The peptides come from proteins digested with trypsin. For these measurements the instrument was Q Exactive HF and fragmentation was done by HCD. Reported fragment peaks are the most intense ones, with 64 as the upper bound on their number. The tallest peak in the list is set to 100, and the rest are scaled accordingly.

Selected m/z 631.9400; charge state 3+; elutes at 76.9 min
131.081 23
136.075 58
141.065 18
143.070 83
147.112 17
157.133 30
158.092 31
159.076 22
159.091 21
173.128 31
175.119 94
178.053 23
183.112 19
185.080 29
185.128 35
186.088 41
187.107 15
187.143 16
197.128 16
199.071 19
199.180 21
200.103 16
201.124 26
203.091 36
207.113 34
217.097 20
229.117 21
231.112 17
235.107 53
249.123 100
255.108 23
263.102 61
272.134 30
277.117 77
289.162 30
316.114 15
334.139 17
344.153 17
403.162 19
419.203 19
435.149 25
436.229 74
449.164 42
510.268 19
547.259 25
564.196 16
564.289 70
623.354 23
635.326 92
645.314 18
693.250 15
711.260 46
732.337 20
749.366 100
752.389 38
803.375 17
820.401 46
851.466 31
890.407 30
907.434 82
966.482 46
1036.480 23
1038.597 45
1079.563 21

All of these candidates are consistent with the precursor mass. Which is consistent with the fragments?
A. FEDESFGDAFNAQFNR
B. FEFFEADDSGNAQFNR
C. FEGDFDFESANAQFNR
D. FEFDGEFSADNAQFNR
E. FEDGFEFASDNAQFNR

C.

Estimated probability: 99%
Ion assignments:
  131.081 internal-SA-CO
  141.065 internal-SA-H2O
  158.092 y1-NH3
  159.076 internal-SA
  175.119 y1
  186.088 internal-AN
  200.103 internal-AQ
  235.107 internal-DF-CO
  249.123 a2
  263.102 internal-DF
  272.134 y2-NH3
  277.117 b2
  289.162 y2
  334.139 b3
  344.153 internal-SANA
  419.203 y3-NH3
  435.149 internal-GDFD
  436.229 y3
  449.164 b4
  547.259 y4-NH3
  564.289 y4
  635.326 y5
  693.250 b6-H2O
  711.260 b6
  732.337 y6-NH3
  749.366 y6
  803.375 y7-NH3
  820.401 y7
  890.407 y8-NH3
  907.434 y8
  1036.480 y9